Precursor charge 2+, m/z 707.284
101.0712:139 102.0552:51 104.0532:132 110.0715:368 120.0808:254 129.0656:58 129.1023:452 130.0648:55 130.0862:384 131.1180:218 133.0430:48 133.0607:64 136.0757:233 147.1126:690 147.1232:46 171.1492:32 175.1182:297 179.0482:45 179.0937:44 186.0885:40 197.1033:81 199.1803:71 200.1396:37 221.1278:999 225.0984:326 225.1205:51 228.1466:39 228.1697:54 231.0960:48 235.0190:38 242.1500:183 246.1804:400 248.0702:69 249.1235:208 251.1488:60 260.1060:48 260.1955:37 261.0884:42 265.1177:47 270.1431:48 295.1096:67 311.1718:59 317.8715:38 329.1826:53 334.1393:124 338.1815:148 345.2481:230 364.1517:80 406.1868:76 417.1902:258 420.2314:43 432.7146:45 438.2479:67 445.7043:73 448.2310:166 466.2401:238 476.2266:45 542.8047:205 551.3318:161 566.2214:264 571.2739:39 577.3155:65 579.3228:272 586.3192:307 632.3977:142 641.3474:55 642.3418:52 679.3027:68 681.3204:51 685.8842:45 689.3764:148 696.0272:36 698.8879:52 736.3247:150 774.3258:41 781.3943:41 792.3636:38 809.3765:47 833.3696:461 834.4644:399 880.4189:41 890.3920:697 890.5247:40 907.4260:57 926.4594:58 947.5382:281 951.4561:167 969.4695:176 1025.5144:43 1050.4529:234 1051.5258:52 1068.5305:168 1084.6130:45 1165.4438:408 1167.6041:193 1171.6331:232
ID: TFDC[Carbamidomethyl]GPGLC[Carbamidomethyl]C[Carbamidomethyl]AR (0.90)
Molecular formula: C56H88N18O19S3 | Calculated monoisotopic mass: 1412.5635 Da | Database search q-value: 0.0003 | From protein: Dickkopf-related protein 4 (DKK4, Q9UBT3) | Location: 148-159 | Taxon: Homo sapiens | Observed mass: 1412.553 Da
Assigned peaks: 120.08 imm(F) | 133.04 imm(C(cam)) | 175.12 y1 | 221.13 a2 | 228.15 y2-H2O | 249.12 b2 | 364.15 b3 | 406.19 y3 | 417.19 y7²⁺ | 445.70 y8²⁺ | 566.22 y4 | 679.30 y5 | 736.32 y6 | 833.37 y7 | 890.39 y8 | 1165.44 y10

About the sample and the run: The biological material was derived from Homo sapiens. Conditions of this sample: material: tumor tissue; clinical group: adamantinomatous craniopharyngioma. The enzyme used for digestion was trypsin. Fragmentation: HCD; instrument: Q Exactive Plus.